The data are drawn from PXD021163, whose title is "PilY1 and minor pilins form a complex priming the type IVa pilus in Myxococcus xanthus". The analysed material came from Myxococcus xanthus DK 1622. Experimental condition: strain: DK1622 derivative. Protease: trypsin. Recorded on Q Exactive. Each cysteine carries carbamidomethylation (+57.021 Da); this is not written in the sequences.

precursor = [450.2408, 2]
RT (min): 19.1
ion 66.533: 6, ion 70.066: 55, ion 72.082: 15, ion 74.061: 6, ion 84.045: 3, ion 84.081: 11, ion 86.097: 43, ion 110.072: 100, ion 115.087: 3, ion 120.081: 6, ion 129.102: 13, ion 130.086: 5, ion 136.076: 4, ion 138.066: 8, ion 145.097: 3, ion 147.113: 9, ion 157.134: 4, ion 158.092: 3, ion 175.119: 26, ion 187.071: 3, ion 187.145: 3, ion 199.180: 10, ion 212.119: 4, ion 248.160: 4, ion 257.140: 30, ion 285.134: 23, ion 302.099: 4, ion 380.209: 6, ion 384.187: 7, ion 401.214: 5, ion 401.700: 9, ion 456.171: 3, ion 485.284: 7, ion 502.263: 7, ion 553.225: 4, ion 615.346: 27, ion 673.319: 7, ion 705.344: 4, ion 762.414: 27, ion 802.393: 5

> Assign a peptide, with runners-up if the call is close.
HFLTPER
Chance of being right: 0.99

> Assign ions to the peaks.
175.119 is y1; 401.214 is y3; 502.263 is y4; 615.346 is y5; 762.414 is y6; 285.134 is b2; 158.092 is y1-17; 384.187 is y3-17; 380.209 is b3-18; 257.140 is a2; 70.066 is imm P; 74.061 is imm T; 84.045 is imm E-18; 86.097 is imm L/I; 110.072 is imm H; 120.081 is imm F

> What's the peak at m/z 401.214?
Peak at m/z 401.214, assigned y3: the last 3 residues (PER), charge 1+.

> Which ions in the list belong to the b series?
b2.

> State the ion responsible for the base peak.
The peak at m/z 110.072 comes from imm H, that is, the immonium ion of histidine.